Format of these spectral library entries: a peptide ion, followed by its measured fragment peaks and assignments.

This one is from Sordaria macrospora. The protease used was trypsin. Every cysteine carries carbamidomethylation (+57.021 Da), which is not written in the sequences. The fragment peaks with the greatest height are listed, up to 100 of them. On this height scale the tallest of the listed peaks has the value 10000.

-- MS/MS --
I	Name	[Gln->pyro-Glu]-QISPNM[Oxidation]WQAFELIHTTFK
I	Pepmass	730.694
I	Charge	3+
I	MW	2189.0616
157.096 / 962 internal-SP-28
159.091 / 1772 Imm-W
167.081 / 296 internal-SP-18
177.103 / 283
181.063 / 357
184.108 / 508 internal-PN-28
185.092 / 348 internal-SP
191.117 / 439 internal-AF-28
197.128 / 3044 a2
201.123 / 346 internal-IS
204.113 / 602
204.133 / 335
211.663 / 290
212.103 / 3899 internal-PN
219.112 / 329 internal-AF
222.561 / 290
225.123 / 1450 b2
230.165 / 281
248.832 / 311
251.153 / 335
262.086 / 975 internal-NM[Oxidation]
277.117 / 1425 internal-FE
294.180 / 1342 y2
295.140 / 471
298.116 / 458
306.126 / 452
312.155 / 2468 b3
315.145 / 771 internal-WQ
348.154 / 668 internal-AFE
359.139 / 2854 internal-PNM[Oxidation]
395.227 / 2075 y3
405.215 / 420
446.174 / 606
462.169 / 341
469.217 / 434
487.229 / 426 internal-HTTF
496.275 / 4849 y4
545.215 / 871 internal-PNM[Oxidation]W
562.241 / 819
576.318 / 377
615.322 / 1292 y5-18
633.337 / 10000 y5
656.250 / 493
670.281 / 1731 b6
673.269 / 1444 internal-PNM[Oxidation]WQ
727.278 / 841
744.311 / 3254 internal-PNM[Oxidation]WQA
746.422 / 7588 y6
831.336 / 543
832.366 / 885
859.501 / 5342 y7
874.948 / 456
892.391 / 592
970.525 / 779 y8-18
988.543 / 5381 y8
1021.419 / 748
1060.614 / 533
1135.617 / 5151 y9
1206.637 / 4043 y10
1334.674 / 837
1521.787 / 818
Conf.: very strong

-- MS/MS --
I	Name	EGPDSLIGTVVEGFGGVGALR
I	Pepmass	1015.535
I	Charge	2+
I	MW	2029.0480
172.992 / 106
175.120 / 808 y1
183.112 / 150 internal-SL-18
187.071 / 121 b2
196.270 / 563
199.181 / 156 internal-LI-28
201.124 / 302 internal-SL
213.087 / 414 internal-PD
220.283 / 113
222.425 / 115
227.176 / 178 internal-LI
229.120 / 140 internal-VE
246.157 / 754
266.115 / 313 b3-18
270.108 / 944 internal-GPD
282.108 / 399 internal-PDS-18
294.335 / 118
298.211 / 127
300.119 / 201 internal-PDS
315.168 / 111
335.137 / 151
342.204 / 364
343.161 / 163
381.142 / 909 b4-18
399.152 / 279 b4
413.206 / 206 internal-PDSL
416.260 / 851 y4
440.183 / 172
450.161 / 2053
466.232 / 215
468.170 / 1666 b5-18
470.228 / 154
486.185 / 152 b5
517.242 / 274
526.280 / 152
535.247 / 242
536.234 / 349
554.249 / 244
563.250 / 1791
565.297 / 193
571.274 / 250 a6
581.256 / 2203 b6-18
599.265 / 757 b6
603.285 / 204
629.375 / 871 y7
669.392 / 166
690.316 / 860
694.341 / 602 b7-18
712.351 / 1326 b7
776.436 / 278 y8
789.388 / 233
833.462 / 3389 y9
852.414 / 199 b9-18
853.401 / 196
876.418 / 1842
879.421 / 256
951.470 / 293 b10-18
962.511 / 3113 y10
984.390 / 309
1061.574 / 4636 y11
1076.520 / 219
1133.551 / 1409
1151.564 / 294
1160.649 / 2847 y12
1214.517 / 233
1215.535 / 401
1261.687 / 1971 y13
1300.692 / 1259 y14-18
1314.627 / 238
1315.583 / 283
1318.378 / 150
1318.712 / 10000 y14
1320.695 / 720
1391.666 / 238
1413.760 / 247 y15-18
1414.779 / 667 y15-17
1431.808 / 2219 y15
1432.801 / 5967
1433.770 / 331
1477.710 / 254
1544.873 / 317 y16
1545.896 / 1161
1632.888 / 365
Conf.: very strong

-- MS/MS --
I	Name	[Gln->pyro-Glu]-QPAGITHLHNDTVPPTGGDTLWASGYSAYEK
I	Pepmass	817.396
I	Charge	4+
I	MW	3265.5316
230.130 / 165 internal-WA-28
240.135 / 126
256.094 / 104
258.124 / 136 internal-WA
258.150 / 182 y2-18
276.157 / 241 y2
278.150 / 240 internal-PPT-18
296.161 / 474 internal-PPT
309.156 / 110 a4
313.115 / 134
337.152 / 175 b4
353.181 / 147 internal-PPTG
410.205 / 261 internal-PPTGG
422.239 / 156 a5
428.179 / 148 internal-PTGGD
439.219 / 665 y3
448.185 / 135
450.236 / 103 b5
479.224 / 250 y9-18^2
507.219 / 264
510.256 / 349 y4
525.231 / 1711 internal-PPTGGD
582.286 / 385
590.257 / 218
597.288 / 813 y5
608.269 / 2230
612.798 / 148
625.800 / 1028 b12-18^2
626.286 / 1926 b12-17^2
662.326 / 129
688.333 / 223 b7
693.360 / 243
695.335 / 160
711.367 / 637
721.354 / 663
739.362 / 1342
760.356 / 674 y6
801.427 / 583 b8
832.413 / 123
881.437 / 201
886.385 / 331 y8-18
904.409 / 4126 y8
918.439 / 106
925.458 / 426
938.487 / 434 b9
950.940 / 174
957.436 / 222 y9-18
975.443 / 4138 y9
996.479 / 121 y28^3
1052.514 / 232 b10
1054.015 / 241
1100.545 / 162
1143.503 / 267 y10-18
1161.522 / 3181 y10
1167.562 / 687 b11
1168.537 / 110
1250.591 / 367 b12-18
1251.579 / 177 b12-17
1268.599 / 1523 b12
1274.591 / 245 y11
1321.655 / 486
1323.642 / 418
1339.674 / 1057 a13
1349.661 / 3240 b13-18
1351.642 / 204
1367.670 / 10000 b13
1464.716 / 280 b14
1776.861 / 105 b18
1873.872 / 149 b19-18
1881.867 / 185 y18-18
1891.891 / 555 b19
1956.920 / 164
1974.936 / 1373 b20-18
1992.942 / 1338 b20
2088.019 / 431 b21-18
2613.236 / 129
Conf.: strong

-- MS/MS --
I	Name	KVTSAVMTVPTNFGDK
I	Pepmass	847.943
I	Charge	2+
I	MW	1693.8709
129.102 / 4492 y1-18
130.086 / 254 y1-17
136.075 / 100
147.113 / 485 y1
155.117 / 173
183.149 / 627
185.127 / 364
200.176 / 240 a2
210.160 / 256 b2-18
211.144 / 106 b2-17
228.170 / 707 b2
242.114 / 244 internal-TSA-18
258.146 / 118 internal-SAV
260.125 / 310 internal-TSA
262.141 / 225 y2
267.183 / 130
293.196 / 223
295.139 / 135 internal-PTN-18
301.223 / 102 a3
313.150 / 374 internal-PTN
319.162 / 693 y3
329.181 / 104
329.218 / 512 b3
331.201 / 141
341.180 / 149
359.192 / 978 internal-VTSA
398.242 / 105 b4-18
416.250 / 124 b4
459.291 / 503 a5
460.221 / 300 internal-PTNF
466.228 / 861 y4
469.276 / 352 b5-18
472.224 / 120
487.287 / 1266 b5
490.235 / 383
541.300 / 151
555.260 / 101 y10^2
558.362 / 748 a6
568.344 / 322 b6-18
573.271 / 123
580.272 / 630 y5
586.356 / 1659 b6
618.328 / 108
632.265 / 787 internal-PTNFGD
672.340 / 347
681.318 / 368 y6
689.403 / 177 a7
717.396 / 810 b7
760.364 / 264 y7-18
761.355 / 1293 y7-17
778.372 / 10000 y7
780.368 / 111
784.366 / 125
800.432 / 335 b8-18
818.445 / 614 b8
830.422 / 116
839.438 / 709 prec-17^2
839.922 / 111
877.442 / 1490 y8
890.520 / 101
899.500 / 701 b9-18
917.517 / 1324 b9
968.420 / 130
978.486 / 1418 y9
979.499 / 1941
1062.501 / 140
1109.525 / 3125 y10
1126.487 / 205
1191.591 / 112
1208.591 / 2136 y11
1271.657 / 135
1279.636 / 599 y12
1280.639 / 720 y12 M+1
1366.660 / 332 y13
1367.674 / 1153
1450.713 / 128
1467.729 / 469 y14
1468.711 / 2961
1549.777 / 155 y15-17
1567.778 / 645
Conf.: very strong

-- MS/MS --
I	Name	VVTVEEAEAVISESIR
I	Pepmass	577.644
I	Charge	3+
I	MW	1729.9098
120.079 / 341
126.450 / 193
126.464 / 116
129.102 / 146
136.075 / 108
143.118 / 167 internal-AV-28
158.092 / 150 y1-17
171.113 / 148 internal-AV
171.149 / 2036 a2
173.128 / 1031 internal-VT-28
175.119 / 797 y1
185.165 / 479
189.087 / 118
199.144 / 1322 b2
201.086 / 402 internal-EA
201.123 / 1056 internal-VT
229.118 / 187 internal-VE
241.081 / 186 internal-EE-18
254.185 / 106
259.092 / 200 internal-EE
267.149 / 203
272.124 / 194 internal-AEA
282.180 / 418 b3-18
288.204 / 231 y2
295.143 / 179
300.155 / 181 internal-EAV
300.193 / 420 b3
301.838 / 401
330.129 / 385 internal-EEA
330.168 / 182 internal-TVE
358.159 / 183 internal-VEE
375.233 / 1448 y3
381.250 / 122 b4-18
383.191 / 111
420.216 / 187
504.279 / 1553 y4
512.234 / 188
528.294 / 144 b5
573.297 / 243 y5-18
574.282 / 178 y5-17
590.322 / 195
591.309 / 10000 y5
611.300 / 258
629.295 / 290
639.337 / 180 b6-18
641.273 / 467
647.313 / 393
657.333 / 193 b6
659.289 / 221
687.386 / 175
700.353 / 149
704.392 / 7832 y6
710.359 / 261 b7-18
712.308 / 735
728.370 / 725 b7
730.324 / 288
740.338 / 265
758.361 / 218
803.460 / 2336 y7
811.376 / 803
829.392 / 596
839.408 / 641 b8-18
857.426 / 823 b8
874.501 / 1685 y8
910.447 / 1035 b9-18
928.449 / 841 b9
1003.530 / 825 y9
1074.573 / 553 y10
1203.625 / 224 y11
1332.633 / 334
Conf.: very strong